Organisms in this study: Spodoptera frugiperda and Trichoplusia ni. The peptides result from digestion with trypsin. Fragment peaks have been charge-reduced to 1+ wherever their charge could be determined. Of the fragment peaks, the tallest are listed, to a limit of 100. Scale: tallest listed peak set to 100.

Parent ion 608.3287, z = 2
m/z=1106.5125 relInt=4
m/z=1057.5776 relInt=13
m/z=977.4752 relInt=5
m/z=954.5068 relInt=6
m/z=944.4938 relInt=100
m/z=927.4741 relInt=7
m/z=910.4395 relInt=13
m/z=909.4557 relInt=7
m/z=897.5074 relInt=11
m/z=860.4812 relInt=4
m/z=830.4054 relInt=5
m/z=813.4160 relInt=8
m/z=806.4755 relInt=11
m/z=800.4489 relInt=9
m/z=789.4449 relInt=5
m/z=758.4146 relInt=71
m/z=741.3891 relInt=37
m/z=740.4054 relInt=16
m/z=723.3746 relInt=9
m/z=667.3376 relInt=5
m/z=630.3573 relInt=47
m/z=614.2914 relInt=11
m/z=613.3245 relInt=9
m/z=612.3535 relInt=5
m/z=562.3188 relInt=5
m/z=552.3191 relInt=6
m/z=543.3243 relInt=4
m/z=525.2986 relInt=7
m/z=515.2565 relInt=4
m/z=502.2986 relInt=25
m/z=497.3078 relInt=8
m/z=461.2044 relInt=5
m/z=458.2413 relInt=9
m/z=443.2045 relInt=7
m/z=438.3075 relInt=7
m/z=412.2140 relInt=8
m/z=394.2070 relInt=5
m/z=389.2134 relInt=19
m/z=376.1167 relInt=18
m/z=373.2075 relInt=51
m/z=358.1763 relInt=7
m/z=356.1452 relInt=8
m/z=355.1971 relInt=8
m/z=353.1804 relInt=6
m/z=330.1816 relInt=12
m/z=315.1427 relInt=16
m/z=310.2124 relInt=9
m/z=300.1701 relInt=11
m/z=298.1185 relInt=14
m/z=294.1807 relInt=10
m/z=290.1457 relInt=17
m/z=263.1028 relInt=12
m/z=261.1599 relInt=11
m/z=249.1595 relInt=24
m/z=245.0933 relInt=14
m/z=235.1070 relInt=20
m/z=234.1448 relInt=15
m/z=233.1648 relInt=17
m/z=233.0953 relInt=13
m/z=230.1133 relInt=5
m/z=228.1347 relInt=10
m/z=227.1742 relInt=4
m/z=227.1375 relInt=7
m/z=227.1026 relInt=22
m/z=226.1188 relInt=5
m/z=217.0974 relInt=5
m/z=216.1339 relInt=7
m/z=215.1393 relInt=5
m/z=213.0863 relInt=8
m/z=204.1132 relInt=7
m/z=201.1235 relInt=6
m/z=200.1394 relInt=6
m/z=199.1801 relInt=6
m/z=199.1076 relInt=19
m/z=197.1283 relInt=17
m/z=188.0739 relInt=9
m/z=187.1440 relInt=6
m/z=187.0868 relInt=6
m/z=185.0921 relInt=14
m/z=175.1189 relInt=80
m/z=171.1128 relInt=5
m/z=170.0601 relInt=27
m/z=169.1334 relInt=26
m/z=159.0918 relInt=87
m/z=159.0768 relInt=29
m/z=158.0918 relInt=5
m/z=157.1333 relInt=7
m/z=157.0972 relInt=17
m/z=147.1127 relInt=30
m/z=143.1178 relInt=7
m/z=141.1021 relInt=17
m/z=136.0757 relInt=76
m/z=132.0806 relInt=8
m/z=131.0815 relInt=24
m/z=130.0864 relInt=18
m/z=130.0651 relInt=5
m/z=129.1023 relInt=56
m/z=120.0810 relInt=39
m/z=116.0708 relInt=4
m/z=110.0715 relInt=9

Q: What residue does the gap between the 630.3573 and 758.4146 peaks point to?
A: The spacing comes out at 128.0573. That corresponds to glutamine (Q), residue mass 128.0586.

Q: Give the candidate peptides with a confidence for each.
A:
1. SAIWQQIVDR - 99%

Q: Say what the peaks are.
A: 175.1189 y1; 290.1457 y2; 389.2134 y3; 502.2986 y4; 630.3573 y5; 758.4146 y6; 944.4938 y7; 1057.5776 y8; 159.0768 b2; 458.2413 b4; 158.0918 y1-17; 613.3245 y5-17; 740.4054 y6-18; 741.3891 y6-17; 927.4741 y7-17; 131.0815 a2; 443.2045 internal WQQ; 159.0918 imm W